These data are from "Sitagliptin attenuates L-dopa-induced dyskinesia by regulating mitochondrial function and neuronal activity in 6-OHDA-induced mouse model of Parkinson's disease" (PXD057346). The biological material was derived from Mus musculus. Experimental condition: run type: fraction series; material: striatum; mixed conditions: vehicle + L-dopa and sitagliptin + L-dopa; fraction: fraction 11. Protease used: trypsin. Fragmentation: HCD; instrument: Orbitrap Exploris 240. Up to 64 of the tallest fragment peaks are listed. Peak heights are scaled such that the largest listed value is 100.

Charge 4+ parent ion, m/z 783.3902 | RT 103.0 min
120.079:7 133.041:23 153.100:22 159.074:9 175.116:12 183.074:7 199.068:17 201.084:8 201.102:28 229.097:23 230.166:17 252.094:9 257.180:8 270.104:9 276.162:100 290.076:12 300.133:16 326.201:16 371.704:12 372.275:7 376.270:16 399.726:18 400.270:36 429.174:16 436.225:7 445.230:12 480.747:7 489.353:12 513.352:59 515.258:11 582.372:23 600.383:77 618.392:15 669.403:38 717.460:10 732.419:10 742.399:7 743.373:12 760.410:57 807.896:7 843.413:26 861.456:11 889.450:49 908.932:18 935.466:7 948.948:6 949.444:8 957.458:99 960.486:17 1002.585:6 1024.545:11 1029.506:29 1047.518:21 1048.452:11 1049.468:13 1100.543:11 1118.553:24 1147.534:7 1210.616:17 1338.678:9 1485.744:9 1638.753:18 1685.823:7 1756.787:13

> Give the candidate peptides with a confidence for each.
[TMT6plex]-GILSC[Carbamidomethyl]EASAVPMAEFQWFK[TMT6plex]EDTR
Assignment confidence: 99%
Close rivals: nothing close

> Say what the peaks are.
120.079 = immonium F | 133.041 = immonium C(cam) | 159.074 = internal AS | 175.116 = y1 | 183.074 = internal EA-H2O | 201.084 = internal EA | 201.102 = internal PM-CO | 229.097 = internal PM | 230.166 = cleaved tag | 276.162 = y2 | 290.076 = internal C[Carbamidomethyl]E | 300.133 = internal PMA | 372.275 = a2 | 400.270 = b2 | 429.174 = internal PMAE | 513.352 = b3 | 582.372 = b4-H2O | 600.383 = b4 | 732.419 = a5 | 742.399 = b5-H2O | 743.373 = y9^2+ | 760.410 = b5 | 807.896 = y10^2+ | 843.413 = y11^2+ | 861.456 = a6 | 889.450 = b6 | 908.932 = y12^2+ | 948.948 = y13-NH3^2+ | 949.444 = y13-NH3^2+ 13C | 957.458 = y13^2+ | 960.486 = b7 | 1024.545 = y6 | 1029.506 = b8-H2O | 1047.518 = b8 | 1100.543 = b9-H2O | 1118.553 = b9 | 1210.616 = y7 | 1338.678 = y8 | 1485.744 = y9 | 1685.823 = y11